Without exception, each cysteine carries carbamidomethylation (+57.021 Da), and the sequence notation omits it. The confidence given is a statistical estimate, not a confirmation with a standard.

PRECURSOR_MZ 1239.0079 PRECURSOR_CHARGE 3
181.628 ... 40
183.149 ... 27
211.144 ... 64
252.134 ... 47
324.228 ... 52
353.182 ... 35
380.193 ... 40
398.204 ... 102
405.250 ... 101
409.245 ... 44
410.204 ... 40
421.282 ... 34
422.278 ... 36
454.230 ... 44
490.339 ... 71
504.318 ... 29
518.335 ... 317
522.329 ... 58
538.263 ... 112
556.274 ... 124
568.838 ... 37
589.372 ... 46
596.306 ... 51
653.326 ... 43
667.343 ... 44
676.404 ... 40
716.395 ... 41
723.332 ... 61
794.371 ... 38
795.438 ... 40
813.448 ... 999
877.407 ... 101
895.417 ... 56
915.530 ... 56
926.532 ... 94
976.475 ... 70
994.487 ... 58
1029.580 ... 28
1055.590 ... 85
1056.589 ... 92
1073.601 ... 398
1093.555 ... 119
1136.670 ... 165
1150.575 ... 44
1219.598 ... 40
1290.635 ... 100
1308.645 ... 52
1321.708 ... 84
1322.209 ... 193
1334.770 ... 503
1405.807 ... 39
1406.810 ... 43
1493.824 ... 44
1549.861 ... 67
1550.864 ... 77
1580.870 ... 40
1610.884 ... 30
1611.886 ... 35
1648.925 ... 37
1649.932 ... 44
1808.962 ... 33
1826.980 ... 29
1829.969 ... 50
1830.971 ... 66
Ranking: {"ASPATQPPPLLPPSATGPDATVVGSAPTPLLPPSATAAAK": 0.90}
Formula: C167H272N42O53
Bonds covered: 11 of 39
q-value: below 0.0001
Protein: KH domain-containing, RNA-binding, signal transduction-associated protein 1 (Khdrbs1, G3H953)
Fragment assignments:
716.395,y8
813.448,y9 +P
926.532,y10 +L
1136.670,y12 +PL
568.838,y12++
1334.770,y14 +PT
1405.807,y15 +A
1549.861,y17 +GS
1648.925,y18 +V
1321.708,y29++
556.274,b6
653.326,b7 +P
1073.601,b11
795.438,y9-H2O
410.204,b5-H2O
538.263,b6-H2O
1055.590,b11-H2O
183.149,internal-PL-CO
211.144,internal-PL
324.228,internal-PLL
353.182,internal-PPSA
398.204,internal-PATQ
405.250,internal-PPPL
409.245,internal-PTPL
421.282,internal-PPLL
454.230,internal-PPSAT
518.335,internal-PPPLL
522.329,internal-PTPLL
1056.589,b11-H2O isotope
1322.209,y29++ isotope
1406.810,y15 isotope
1550.864,y17 isotope
1649.932,y18 isotope

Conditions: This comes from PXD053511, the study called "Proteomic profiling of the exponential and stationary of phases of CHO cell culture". Biological source: Cricetulus griseus. Sample details: strain: CHO-K1GS (non-antibody producing); material: cell pellet; medium: CD FortiCHO with 4 mM L-glutamine; treatment: cycloheximide before harvest; dose: 100 µg/ml for 5 min; time: 96 h (exponential phase). The peptides come from proteins digested with trypsin. Fragmentation was carried out by HCD, with Orbitrap Eclipse as the instrument.